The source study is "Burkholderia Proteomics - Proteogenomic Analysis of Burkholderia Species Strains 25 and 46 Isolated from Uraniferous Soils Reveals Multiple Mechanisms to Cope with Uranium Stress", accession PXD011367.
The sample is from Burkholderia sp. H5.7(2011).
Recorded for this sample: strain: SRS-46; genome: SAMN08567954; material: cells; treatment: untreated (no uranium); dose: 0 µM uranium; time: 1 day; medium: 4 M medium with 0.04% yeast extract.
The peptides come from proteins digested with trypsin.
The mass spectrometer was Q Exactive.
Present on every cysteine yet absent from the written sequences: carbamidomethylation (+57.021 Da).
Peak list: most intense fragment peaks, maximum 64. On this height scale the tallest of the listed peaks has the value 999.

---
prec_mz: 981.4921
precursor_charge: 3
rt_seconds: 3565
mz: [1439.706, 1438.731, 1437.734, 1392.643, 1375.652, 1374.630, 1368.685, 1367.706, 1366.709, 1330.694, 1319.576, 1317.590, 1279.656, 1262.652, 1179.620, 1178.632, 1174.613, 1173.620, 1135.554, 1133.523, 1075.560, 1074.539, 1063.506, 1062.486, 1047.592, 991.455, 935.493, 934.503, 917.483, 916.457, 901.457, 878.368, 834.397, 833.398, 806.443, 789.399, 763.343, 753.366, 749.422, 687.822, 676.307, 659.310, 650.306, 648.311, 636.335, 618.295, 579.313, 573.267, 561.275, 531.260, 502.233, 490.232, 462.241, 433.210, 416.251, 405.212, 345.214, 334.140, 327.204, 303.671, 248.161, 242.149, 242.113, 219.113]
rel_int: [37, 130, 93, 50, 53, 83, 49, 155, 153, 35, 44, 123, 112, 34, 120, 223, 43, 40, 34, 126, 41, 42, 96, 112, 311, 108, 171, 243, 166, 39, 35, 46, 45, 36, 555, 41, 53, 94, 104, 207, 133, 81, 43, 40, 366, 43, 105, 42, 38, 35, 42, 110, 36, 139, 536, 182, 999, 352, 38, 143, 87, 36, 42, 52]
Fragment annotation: 219.113 = b2 | 242.149 = internal LQ | 248.161 = y2 | 327.204 = y3-H2O | 334.140 = b3 | 345.214 = y3 | 405.212 = a4 | 416.251 = y4 | 433.210 = b4 | 490.232 = b5 | 502.233 = internal WSDI | 579.313 = y5 | 636.335 = y6 | 648.311 = a6 | 676.307 = b6 | 749.422 = y7 | 763.343 = b7 | 806.443 = y8 | 878.368 = b8 | 917.483 = y9-NH3 | 934.503 = y9 | 991.455 = b9 | 1047.592 = y10 | 1062.486 = b10 | 1133.523 = b11 | 1178.632 = y11 | 1262.652 = y12-NH3 | 1279.656 = y12 | 1366.709 = y13 | 1367.706 = y13 13C | 1374.630 = b14-H2O | 1392.643 = b14 | 1437.734 = y14 | 1438.731 = y14 13C
Candidates:
* FADVGWSDIAATTGLASTMLQGLGYAPTK: confident, 99%
Molecular formula: C132H204N32O42S; Calculated mass: 2941.4532 Da; Matched intensity: 76%; Cleavages seen: 24 of 28; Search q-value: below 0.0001; Measured neutral mass: 2941.454 Da; Order taken from the database: F1-A2, T12-G14, T28-K29